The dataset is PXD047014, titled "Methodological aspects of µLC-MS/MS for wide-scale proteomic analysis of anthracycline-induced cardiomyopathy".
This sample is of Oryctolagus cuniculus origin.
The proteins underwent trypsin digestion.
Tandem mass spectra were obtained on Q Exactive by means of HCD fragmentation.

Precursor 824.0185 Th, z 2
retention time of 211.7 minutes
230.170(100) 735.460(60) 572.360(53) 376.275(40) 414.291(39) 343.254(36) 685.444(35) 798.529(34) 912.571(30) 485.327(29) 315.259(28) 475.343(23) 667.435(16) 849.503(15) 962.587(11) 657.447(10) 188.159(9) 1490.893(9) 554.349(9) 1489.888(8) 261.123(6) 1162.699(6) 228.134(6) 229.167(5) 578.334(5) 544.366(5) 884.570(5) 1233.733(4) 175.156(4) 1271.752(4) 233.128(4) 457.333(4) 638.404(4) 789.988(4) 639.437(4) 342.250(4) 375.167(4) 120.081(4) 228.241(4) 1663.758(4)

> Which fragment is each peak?
228.134: internal-LN, 230.170: cleaved tag, 233.128: internal-PY-CO, 261.123: internal-PY, 315.259: a1, 343.254: b1, 375.167: internal-NPY, 376.275: y1, 414.291: b2, 457.333: a3, 475.343: y2, 485.327: b3, 544.366: a4, 554.349: b4-H2O, 572.360: b4, 638.404: y3, 657.447: a5, 667.435: b5-H2O, 685.444: b5, 735.460: y4, 798.529: b6, 849.503: y5, 884.570: a7, 912.571: b7, 962.587: y6, 1162.699: y8, 1233.733: y9, 1271.752: b10

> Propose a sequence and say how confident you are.
(tmt)-LAASILNPYVK(tmt) (confidence 99%)

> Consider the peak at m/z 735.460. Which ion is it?
The signal at m/z 735.460 is annotated y4: the last 4 residues (PYVK), charge 1+.

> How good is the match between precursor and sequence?
From the calculated m/z, 824.0159, an error of +3.1 ppm follows.